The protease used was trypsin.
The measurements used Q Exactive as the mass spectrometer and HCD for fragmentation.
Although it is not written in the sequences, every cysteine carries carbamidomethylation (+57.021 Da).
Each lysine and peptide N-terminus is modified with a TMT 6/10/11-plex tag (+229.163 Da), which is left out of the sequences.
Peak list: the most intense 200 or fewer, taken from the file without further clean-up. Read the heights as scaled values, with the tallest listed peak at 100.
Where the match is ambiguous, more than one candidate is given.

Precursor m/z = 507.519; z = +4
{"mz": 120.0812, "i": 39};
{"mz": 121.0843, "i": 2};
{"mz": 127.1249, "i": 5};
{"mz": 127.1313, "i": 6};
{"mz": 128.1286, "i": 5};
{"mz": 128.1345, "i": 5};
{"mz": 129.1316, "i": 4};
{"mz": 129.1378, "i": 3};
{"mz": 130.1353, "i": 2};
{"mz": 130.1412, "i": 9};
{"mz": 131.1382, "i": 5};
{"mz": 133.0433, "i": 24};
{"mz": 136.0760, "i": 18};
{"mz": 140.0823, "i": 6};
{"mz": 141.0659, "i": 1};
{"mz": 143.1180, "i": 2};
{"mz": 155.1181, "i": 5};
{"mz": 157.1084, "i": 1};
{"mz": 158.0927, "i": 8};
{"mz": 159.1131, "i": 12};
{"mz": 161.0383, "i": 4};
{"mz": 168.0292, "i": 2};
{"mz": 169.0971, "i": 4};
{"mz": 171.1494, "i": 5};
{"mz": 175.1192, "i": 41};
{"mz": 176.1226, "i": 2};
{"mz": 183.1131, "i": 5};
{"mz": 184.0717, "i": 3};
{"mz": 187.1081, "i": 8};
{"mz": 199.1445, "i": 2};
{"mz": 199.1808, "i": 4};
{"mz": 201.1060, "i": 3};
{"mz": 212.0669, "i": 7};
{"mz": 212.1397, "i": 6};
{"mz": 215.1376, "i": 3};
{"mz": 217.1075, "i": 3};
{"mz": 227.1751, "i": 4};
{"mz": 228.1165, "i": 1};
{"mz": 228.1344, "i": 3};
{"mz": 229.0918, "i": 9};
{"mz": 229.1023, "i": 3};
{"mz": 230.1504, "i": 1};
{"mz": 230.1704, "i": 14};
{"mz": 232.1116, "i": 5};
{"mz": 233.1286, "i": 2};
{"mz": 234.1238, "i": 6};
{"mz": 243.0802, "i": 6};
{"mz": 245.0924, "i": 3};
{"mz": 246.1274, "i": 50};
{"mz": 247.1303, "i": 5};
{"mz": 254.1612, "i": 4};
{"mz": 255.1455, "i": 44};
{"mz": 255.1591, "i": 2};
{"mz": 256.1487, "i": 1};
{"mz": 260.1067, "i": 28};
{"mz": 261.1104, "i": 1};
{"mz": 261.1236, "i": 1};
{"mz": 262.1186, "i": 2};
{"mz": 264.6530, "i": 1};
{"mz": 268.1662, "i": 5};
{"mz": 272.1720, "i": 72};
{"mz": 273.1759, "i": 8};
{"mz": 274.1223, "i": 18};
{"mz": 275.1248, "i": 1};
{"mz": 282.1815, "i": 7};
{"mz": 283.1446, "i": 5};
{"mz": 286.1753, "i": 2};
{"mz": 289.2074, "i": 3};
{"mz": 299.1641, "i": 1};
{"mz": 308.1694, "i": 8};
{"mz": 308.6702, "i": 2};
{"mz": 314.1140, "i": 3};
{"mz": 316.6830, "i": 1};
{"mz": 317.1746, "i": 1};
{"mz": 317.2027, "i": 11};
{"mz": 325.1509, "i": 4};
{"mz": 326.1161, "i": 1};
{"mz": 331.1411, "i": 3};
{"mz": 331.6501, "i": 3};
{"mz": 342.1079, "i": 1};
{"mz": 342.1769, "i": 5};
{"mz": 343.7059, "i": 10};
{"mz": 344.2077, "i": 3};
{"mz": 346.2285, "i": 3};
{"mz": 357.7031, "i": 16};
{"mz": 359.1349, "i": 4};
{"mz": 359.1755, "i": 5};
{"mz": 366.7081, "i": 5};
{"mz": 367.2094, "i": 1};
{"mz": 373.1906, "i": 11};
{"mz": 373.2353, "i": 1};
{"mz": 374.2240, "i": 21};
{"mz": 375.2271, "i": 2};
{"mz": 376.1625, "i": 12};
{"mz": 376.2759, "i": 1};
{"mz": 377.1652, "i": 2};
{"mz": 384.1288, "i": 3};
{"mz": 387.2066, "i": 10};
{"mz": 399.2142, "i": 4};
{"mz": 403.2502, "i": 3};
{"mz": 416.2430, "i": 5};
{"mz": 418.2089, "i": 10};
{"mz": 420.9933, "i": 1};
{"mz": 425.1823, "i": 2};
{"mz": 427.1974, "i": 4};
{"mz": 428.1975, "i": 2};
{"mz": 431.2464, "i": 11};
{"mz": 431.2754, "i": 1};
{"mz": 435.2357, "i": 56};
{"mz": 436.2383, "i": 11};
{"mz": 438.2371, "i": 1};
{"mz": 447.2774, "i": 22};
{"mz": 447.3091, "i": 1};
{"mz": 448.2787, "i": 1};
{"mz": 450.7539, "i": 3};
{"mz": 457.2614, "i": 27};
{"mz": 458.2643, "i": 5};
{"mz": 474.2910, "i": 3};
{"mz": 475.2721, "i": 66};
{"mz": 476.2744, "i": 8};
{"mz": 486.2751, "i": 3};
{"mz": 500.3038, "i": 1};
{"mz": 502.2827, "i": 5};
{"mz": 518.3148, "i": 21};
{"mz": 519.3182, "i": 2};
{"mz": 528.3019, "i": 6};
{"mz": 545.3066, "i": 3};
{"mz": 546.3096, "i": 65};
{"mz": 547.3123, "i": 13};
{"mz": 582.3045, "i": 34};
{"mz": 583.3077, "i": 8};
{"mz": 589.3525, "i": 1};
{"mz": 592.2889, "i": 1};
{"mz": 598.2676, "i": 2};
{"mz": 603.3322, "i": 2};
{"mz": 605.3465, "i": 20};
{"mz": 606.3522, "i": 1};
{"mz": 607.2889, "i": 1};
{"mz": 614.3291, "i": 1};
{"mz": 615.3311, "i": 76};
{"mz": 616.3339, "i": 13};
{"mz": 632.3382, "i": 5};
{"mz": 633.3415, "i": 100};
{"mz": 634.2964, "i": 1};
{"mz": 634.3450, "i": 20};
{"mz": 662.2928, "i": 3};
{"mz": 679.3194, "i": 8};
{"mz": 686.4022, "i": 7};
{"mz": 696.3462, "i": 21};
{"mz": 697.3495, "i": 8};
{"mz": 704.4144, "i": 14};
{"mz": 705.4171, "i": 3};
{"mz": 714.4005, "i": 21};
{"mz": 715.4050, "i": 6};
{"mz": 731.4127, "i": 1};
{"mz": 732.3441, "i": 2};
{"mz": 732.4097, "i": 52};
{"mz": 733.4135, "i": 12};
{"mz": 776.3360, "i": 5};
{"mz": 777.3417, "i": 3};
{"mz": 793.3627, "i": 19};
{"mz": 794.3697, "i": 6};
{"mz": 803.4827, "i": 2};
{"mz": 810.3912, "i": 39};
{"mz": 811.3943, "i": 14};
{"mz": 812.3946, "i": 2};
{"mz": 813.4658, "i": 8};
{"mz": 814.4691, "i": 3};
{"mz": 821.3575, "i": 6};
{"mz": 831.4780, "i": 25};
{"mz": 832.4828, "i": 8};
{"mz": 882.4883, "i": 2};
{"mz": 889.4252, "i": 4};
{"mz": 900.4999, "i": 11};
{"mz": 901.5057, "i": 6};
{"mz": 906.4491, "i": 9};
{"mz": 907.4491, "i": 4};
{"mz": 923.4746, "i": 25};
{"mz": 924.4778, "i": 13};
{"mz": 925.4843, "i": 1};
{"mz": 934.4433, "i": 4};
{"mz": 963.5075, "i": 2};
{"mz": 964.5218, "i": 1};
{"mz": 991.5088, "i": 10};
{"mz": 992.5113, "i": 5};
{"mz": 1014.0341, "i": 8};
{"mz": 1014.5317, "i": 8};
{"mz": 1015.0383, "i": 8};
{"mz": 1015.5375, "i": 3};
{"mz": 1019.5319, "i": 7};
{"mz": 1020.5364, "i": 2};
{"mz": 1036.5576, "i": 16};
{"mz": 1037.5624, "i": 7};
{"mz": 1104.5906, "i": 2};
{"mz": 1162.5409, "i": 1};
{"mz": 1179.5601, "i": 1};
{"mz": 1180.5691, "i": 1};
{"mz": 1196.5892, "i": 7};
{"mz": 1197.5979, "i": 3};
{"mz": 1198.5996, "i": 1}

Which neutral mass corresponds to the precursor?
A neutral mass of 2026.047 Da follows from (m/z − 1.00728) × 4.

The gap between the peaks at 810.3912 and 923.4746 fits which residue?
The gap is 113.0834, which matches leucine or isoleucine (L/I), residue mass 113.0841.

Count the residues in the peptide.
16 residues.

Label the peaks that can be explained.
[(175.1192, "y1"), (272.1720, "y2"), (435.2357, "y3"), (582.3045, "y4"), (696.3462, "y5"), (810.3912, "y6"), (923.4746, "y7"), (1036.5576, "y8"), (1196.5892, "y9"), (317.2027, "b1"), (374.2240, "b2"), (475.2721, "b3"), (546.3096, "b4"), (633.3415, "b5"), (732.4097, "b6"), (831.4780, "b7"), (991.5088, "b8"), (1104.5906, "b9"), (157.1084, "y1-H2O"), (158.0927, "y1-NH3"), (254.1612, "y2-H2O"), (255.1455, "y2-NH3"), (418.2089, "y3-NH3"), (283.1446, "y4-NH3++"), (679.3194, "y5-NH3"), (793.3627, "y6-NH3"), (906.4491, "y7-NH3"), (1019.5319, "y8-NH3"), (1179.5601, "y9-NH3"), (457.2614, "b3-H2O"), (528.3019, "b4-H2O"), (615.3311, "b5-H2O"), (714.4005, "b6-H2O"), (813.4658, "b7-H2O"), (289.2074, "a1"), (346.2285, "a2"), (447.2774, "a3"), (518.3148, "a4"), (605.3465, "a5"), (704.4144, "a6"), (803.4827, "a7"), (1014.0341, "p++"), (159.1131, "SV-CO internal"), (169.0971, "SV-H2O internal"), (171.1494, "VV-CO internal"), (187.1081, "SV internal"), (199.1445, "VV internal"), (199.1808, "LL-CO internal"), (227.1751, "LL internal"), (228.1344, "LN internal"), (229.0918, "NN internal"), (232.1116, "VC-CO internal"), (233.1286, "YP-CO internal"), (234.1238, "NF-CO internal"), (246.1274, "CL-CO internal"), (260.1067, "VC internal"), (261.1236, "YP internal"), (262.1186, "NF internal"), (268.1662, "SVV-H2O internal"), (274.1223, "CL internal"), (286.1753, "SVV internal"), (342.1769, "LNN internal"), (359.1755, "VVC internal"), (373.1906, "VCL internal"), (376.1625, "NNF internal"), (387.2066, "CLL internal"), (425.1823, "NFY internal"), (486.2751, "VCLL internal"), (120.0812, "imm(F)"), (133.0433, "imm(C(cam))"), (136.0760, "imm(Y)"), (230.1704, "intact tag"), (127.1249, "tag reporter"), (127.1313, "tag reporter"), (128.1286, "tag reporter"), (128.1345, "tag reporter"), (129.1316, "tag reporter"), (129.1378, "tag reporter"), (130.1353, "tag reporter"), (130.1412, "tag reporter"), (131.1382, "tag reporter"), (121.0843, "imm(F) M+1"), (176.1226, "y1 M+1"), (247.1303, "CL-CO internal M+1"), (256.1487, "y2-NH3 M+1"), (261.1104, "VC internal M+1"), (273.1759, "y2 M+1"), (275.1248, "CL internal M+1"), (375.2271, "b2 M+1"), (377.1652, "NNF internal M+1"), (436.2383, "y3 M+1"), (448.2787, "a3 M+1"), (458.2643, "b3-H2O M+1"), (476.2744, "b3 M+1"), (519.3182, "a4 M+1"), (547.3123, "b4 M+1"), (583.3077, "y4 M+1"), (606.3522, "a5 M+1"), (616.3339, "b5-H2O M+1"), (634.3450, "b5 M+1"), (697.3495, "y5 M+1"), (705.4171, "a6 M+1"), (715.4050, "b6-H2O M+1"), (733.4135, "b6 M+1"), (794.3697, "y6-NH3 M+1"), (811.3943, "y6 M+1"), (812.3946, "y6 M+2"), (814.4691, "b7-H2O M+1"), (832.4828, "b7 M+1"), (907.4491, "y7-NH3 M+1"), (924.4778, "y7 M+1"), (925.4843, "y7 M+2"), (992.5113, "b8 M+1"), (1014.5317, "p++ M+1"), (1015.0383, "p++ M+2"), (1015.5375, "p++ M+3"), (1020.5364, "y8-NH3 M+1"), (1037.5624, "y8 M+1"), (1180.5691, "y9-NH3 M+1"), (1197.5979, "y9 M+1"), (1198.5996, "y9 M+2")]

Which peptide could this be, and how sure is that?
SGTASVVCLLNNFYPR (99%)

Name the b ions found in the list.
b1, b2, b3, b4, b5, b6, b7, b8 and b9.